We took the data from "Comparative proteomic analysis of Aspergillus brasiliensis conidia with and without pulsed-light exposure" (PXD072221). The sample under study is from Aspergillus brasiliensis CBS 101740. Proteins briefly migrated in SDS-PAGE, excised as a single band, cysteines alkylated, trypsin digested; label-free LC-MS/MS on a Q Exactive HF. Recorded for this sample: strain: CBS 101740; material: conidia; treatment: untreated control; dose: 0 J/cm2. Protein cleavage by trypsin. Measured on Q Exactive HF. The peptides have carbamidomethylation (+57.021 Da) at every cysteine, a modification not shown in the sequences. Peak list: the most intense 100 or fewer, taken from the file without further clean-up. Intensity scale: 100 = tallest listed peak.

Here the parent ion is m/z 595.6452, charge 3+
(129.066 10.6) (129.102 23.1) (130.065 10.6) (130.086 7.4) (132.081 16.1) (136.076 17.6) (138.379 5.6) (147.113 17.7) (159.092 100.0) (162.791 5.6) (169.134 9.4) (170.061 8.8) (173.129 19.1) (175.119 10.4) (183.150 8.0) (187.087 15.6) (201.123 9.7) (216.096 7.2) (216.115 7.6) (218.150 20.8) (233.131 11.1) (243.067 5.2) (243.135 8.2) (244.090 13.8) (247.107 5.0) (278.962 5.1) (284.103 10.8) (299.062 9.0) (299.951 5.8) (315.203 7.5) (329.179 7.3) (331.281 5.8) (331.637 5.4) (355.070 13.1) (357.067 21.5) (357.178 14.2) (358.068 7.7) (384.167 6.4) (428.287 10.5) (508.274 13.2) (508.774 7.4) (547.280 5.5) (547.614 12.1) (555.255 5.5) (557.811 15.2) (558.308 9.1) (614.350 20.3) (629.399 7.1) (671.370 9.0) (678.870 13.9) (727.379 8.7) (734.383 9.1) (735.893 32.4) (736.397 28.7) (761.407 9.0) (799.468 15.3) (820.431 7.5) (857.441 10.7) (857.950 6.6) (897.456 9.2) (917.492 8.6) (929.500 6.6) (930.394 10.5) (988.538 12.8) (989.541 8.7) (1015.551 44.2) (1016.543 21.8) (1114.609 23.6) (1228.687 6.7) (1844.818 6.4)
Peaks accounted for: 147.113 y1 | 218.150 y2 | 428.287 y4 | 671.370 y6 | 799.468 y7 | 1015.551 y9 | 508.274 y9 2+ | 1114.609 y10 | 557.811 y10 2+ | 614.350 y11 2+ | 678.870 y12 2+ | 735.893 y13 2+ | 857.441 y15 2+ | 129.066 b2 | 129.102 y1-H2O | 130.086 y1-NH3 | 201.123 y2-NH3 | 727.379 y13-NH3 2+ | 216.096 internal-NE-CO | 243.135 internal-EL | 244.090 internal-NE | 357.178 internal-NEL | 159.092 imm. W | 508.774 y9 2+ isotope | 558.308 y10 2+ isotope | 736.397 y13 2+ isotope | 857.950 y15 2+ isotope
Proposed sequence: AGWNELVSEKENPIAK
How sure: 99%
Modified residues: none
Formula: C79H125N21O26
Calculated monoisotopic mass: 1783.9105 Da
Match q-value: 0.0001
Protein: Plasma membrane ATPase (ASPBRDRAFT_131155, A0A1L9UCL1)
Residues: 122-137
Order taken from the database: S8-E9, E11-N12, P13-I14